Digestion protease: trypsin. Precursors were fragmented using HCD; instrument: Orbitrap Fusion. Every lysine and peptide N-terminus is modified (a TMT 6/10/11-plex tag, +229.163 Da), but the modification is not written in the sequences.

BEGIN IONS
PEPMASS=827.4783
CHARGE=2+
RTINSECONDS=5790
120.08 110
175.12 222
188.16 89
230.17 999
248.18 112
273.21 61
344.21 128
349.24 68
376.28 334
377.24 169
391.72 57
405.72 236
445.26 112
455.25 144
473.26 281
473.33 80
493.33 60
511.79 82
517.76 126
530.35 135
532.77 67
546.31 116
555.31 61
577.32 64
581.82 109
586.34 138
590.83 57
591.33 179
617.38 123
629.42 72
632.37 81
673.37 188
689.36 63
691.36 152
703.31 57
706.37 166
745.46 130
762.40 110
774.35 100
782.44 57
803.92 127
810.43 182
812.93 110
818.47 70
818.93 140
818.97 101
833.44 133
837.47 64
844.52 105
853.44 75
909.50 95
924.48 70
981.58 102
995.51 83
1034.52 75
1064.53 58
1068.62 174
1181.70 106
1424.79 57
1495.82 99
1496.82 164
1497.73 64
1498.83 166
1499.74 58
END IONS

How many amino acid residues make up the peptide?
It has 13 residues.

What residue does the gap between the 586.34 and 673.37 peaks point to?
The peaks are 87.03 apart, matching serine (S) with residue mass 87.03.

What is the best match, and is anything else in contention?
1. NELSHVISALVSR, very strong, 99%

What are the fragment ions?
  230.17 tag ion
  473.26 b2
  175.12 y1
  673.37 b4
  810.43 b5
  1068.62 y10
  455.25 b6 2+
  586.34 b3
  745.46 y7
  344.21 b1
  546.31 b8-H2O 2+
  445.26 a2
  581.82 b9-H2O 2+
  1181.70 y11
  844.52 y8
  981.58 y9
  818.97 precursor-NH3 2+
  909.50 b6
  511.79 b7 2+
  632.37 y6
  818.47 precursor-H2O 2+
  555.31 b8 2+
  590.83 b9 2+
  782.44 a5

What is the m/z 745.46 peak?
m/z 745.46 is assigned as y7, that is, the last 7 residues (ISALVSR), charge 1+.

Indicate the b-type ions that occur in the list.
b1, b2, b3, b4, b5, b6, b7, b8 and b9.

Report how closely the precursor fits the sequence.
From the calculated m/z, 827.4779, an error of +0.5 ppm follows.